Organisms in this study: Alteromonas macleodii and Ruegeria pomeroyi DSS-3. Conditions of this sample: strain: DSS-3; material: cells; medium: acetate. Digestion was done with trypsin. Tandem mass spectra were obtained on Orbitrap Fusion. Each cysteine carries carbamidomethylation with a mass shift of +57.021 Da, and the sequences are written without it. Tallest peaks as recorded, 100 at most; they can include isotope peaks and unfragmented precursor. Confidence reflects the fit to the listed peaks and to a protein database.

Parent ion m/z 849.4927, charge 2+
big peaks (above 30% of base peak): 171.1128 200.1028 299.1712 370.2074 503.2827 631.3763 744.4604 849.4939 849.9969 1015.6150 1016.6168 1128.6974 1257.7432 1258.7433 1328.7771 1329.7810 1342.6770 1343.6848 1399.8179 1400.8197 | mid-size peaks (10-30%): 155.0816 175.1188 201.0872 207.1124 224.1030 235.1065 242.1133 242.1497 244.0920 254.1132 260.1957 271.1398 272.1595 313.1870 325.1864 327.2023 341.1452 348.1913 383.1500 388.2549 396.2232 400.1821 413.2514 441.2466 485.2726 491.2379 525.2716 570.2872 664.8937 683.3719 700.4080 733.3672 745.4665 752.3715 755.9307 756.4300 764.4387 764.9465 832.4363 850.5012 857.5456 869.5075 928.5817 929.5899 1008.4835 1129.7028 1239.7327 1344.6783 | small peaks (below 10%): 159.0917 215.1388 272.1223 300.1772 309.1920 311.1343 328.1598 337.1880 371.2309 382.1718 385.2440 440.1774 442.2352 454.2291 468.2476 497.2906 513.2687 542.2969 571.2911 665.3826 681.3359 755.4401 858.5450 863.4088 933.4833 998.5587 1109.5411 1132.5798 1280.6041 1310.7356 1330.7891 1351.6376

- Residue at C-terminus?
  Residue: lysine (K).

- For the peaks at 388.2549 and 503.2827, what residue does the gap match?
  The gap comes to 115.0278. The residue that fits is aspartate (D), residue mass 115.0269.

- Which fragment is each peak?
  y2 260.1957, y3 388.2549, y4 503.2827, y5 631.3763, y6 744.4604, y7 857.5456, y8 928.5817, y9 1015.6150, y10 1128.6974, y11 1257.7432, y12 1328.7771, y12(2+) 664.8937, y13 1399.8179, y13(2+) 700.4080, y14(2+) 764.4387, b2 171.1128, b3 299.1712, b4 370.2074, b5 441.2466, b6 570.2872, b7 683.3719, b13 1310.7356, y3-17 371.2309, y4-18 485.2726, y11-18 1239.7327, y14-18(2+) 755.4401, y14-17(2+) 755.9307, a5 413.2514, a6 542.2969, prec(2+) 849.4939, internal QA 200.1028, internal AE 201.0872, internal IQ 242.1497, internal DQ 244.0920, internal AAE-18 254.1132, internal QAA 271.1398, internal AAE 272.1223, internal ISA 272.1595, internal IQA 313.1870, internal ISAI 385.2440, internal QAAE 400.1821, b3 isotope 300.1772, b6 isotope 571.2911, y6 isotope 745.4665, y14-17(2+) isotope 756.4300, y14(2+) isotope 764.9465, prec(2+) isotope 849.9969, prec(2+) 2nd isotope 850.5012, y7 isotope 858.5450, y8 isotope 929.5899, y9 isotope 1016.6168, y10 isotope 1129.7028, y11 isotope 1258.7433, y12 isotope 1329.7810, y12 2nd isotope 1330.7891, y13 isotope 1400.8197

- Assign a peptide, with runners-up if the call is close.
  GIQAAEISAILKDQIK [confident, 99%]
Further peaks fit a co-eluting peptide: SFLAGNTGAQAGGWFSK, 2+, precursor 849.91. Ions: b2 235.1065, b3 348.1913, y6 681.3359, y7 752.3715, y10 1008.4835, y11 1109.5411, y13 1280.6041, y14 1351.6376